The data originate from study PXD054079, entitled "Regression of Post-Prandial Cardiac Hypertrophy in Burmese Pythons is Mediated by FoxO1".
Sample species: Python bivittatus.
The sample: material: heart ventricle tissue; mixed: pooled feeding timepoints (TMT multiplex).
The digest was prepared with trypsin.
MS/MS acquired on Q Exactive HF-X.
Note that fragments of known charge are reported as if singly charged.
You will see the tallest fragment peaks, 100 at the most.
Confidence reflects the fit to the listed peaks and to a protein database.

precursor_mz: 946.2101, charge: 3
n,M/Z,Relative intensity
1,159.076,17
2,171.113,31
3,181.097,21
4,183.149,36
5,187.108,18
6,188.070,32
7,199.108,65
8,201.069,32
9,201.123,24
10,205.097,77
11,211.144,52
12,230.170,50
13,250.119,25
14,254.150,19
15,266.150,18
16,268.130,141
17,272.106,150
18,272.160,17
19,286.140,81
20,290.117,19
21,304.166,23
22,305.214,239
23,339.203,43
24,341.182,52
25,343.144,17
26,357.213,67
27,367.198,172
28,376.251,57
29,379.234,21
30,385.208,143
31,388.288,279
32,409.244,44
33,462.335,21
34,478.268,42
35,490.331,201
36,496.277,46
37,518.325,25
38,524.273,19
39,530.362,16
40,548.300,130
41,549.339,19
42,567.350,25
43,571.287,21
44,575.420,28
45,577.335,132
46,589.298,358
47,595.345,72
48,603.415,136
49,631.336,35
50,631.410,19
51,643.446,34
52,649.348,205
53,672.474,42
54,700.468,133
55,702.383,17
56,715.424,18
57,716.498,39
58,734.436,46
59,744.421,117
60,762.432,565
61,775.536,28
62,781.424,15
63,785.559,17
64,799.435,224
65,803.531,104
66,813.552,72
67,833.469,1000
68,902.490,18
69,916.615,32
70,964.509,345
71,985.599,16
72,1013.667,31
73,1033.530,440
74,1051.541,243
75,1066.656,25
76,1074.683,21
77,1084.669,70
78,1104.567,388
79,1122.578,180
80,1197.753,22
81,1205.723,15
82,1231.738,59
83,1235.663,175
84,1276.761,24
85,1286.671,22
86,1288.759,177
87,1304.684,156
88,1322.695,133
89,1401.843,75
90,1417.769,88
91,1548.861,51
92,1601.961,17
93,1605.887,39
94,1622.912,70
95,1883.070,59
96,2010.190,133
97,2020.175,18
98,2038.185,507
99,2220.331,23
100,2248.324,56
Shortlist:
1) (tmtpro)-AGDTIAMSAISILGK(tmtpro)PLPTSVW	99%
PTMs: a TMTpro tag on the N-terminus and a TMTpro tag on K15
Molecular formula: C117[13C]14H216N26[15N]4O36S
Monoisotopic mass: 2835.6065 Da
Mass error: +0.7 ppm
Explained intensity: 81%
Cleavages seen: 18 of 21
Protein match: Titin (TTN, A0A9F5I8Y1)
Protein's organism: Python bivittatus
Observed mass: 2835.608 Da
Termini: one end was not made by the enzyme
Identified fragments: 833.469 -> b6; 762.432 -> b5; 2038.185 -> b15; 1033.530 -> b8-H2O; 1104.567 -> b9-H2O; 589.298 -> y5; 964.509 -> b7; 1051.541 -> b8; 305.214 -> tag ion; 799.435 -> y7; 649.348 -> b4; 490.331 -> int GK(tmtpro); 1122.578 -> b9; 1288.759 -> y9; 1235.663 -> b10; 1304.684 -> b11-H2O; 272.106 -> int AMS-H2O; 385.208 -> int PTSV; 268.130 -> int PTS-H2O; 603.415 -> int LGK(tmtpro); 2010.190 -> a15; 700.468 -> int LGK(tmtpro)P; 1322.695 -> b11; 548.300 -> b3; 744.421 -> b5-H2O; 1417.769 -> b12-H2O; 286.140 -> int PTS; 205.097 -> y1; 1401.843 -> y10; 595.345 -> int PLPTSV; 199.108 -> int PT; 1231.738 -> y8; 376.251 -> b1; 2248.324 -> b17; 211.144 -> int PL; 1548.861 -> b13; 496.277 -> int PLPTS; 734.436 -> a5; 409.244 -> int PLPT; 716.498 -> int ILGK(tmtpro); 1605.887 -> b14; 183.149 -> int PL-CO; 631.336 -> b4-H2O; 643.446 -> int K(tmtpro)PL; 171.113 -> int LG; 201.123 -> int IS; 304.166 -> y2; 2220.331 -> a17; 181.097 -> int PT-H2O; 462.335 -> int GK(tmtpro)-CO; 571.287 -> y5-H2O; 290.117 -> int AMS; 254.150 -> int SAI-H2O; 187.108 -> int SV; 2020.175 -> b15-H2O; 159.076 -> int SA; 702.383 -> y6; 272.160 -> int SAI; 1601.961 -> y12; 530.362 -> int K(tmtpro)P; 781.424 -> y7-H2O